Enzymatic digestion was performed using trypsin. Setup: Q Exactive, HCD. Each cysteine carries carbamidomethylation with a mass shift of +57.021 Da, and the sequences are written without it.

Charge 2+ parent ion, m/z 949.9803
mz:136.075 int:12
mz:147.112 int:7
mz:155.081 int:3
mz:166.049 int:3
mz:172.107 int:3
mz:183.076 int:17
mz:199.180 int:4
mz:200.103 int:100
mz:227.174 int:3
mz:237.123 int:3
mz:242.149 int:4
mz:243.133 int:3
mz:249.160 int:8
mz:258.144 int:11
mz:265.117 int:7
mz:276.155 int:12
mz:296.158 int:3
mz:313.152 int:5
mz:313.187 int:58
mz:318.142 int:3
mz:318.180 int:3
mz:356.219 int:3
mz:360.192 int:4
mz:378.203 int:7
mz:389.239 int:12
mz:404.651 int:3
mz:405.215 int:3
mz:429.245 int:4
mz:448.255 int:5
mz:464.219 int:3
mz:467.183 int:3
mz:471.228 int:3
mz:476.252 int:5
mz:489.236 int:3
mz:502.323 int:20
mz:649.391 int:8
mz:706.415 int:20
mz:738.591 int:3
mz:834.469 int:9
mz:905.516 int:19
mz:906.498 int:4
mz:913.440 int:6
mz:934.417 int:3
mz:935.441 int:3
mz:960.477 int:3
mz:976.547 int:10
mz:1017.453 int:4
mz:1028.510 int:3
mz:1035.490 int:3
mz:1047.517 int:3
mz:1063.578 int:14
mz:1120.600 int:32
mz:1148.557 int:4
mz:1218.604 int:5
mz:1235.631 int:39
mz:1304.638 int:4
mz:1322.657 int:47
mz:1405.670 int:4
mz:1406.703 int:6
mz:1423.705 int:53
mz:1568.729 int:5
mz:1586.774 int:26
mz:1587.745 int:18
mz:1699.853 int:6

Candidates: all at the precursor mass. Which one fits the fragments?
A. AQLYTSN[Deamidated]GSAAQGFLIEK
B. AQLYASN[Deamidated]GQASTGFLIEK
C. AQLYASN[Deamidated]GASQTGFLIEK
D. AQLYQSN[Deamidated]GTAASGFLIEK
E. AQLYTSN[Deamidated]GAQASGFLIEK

AQLYTSN[Deamidated]GSAAQGFLIEK, option A. b and y ion matches: 19 for A, 13 for B, 12 for C, 13 for D and 17 for E.

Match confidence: confident, 99%
Ion assignments:
136.075	Imm-Y
147.112	y1
172.107	a2
183.076	b2-NH3
199.180	LI-CO internal
200.103	b2
227.174	LI internal
237.123	YT-CO internal
242.149	QL internal
243.133	IE internal
258.144	y2-H2O
265.117	YT internal
276.155	y2
296.158	b3-NH3
313.187	b3
318.180	GFL internal
356.219	LIE internal
360.192	LYT-H2O internal
378.203	LYT internal
389.239	y3
405.215	QLY internal
448.255	a4
476.252	b4
502.323	y4
649.391	y5
706.415	y6
834.469	y7
905.516	y8
976.547	y9
1063.578	y10
1120.600	y11
1218.604	y12-NH3
1235.631	y12
1304.638	y13-H2O
1322.657	y13
1423.705	y14
1586.774	y15
1699.853	y16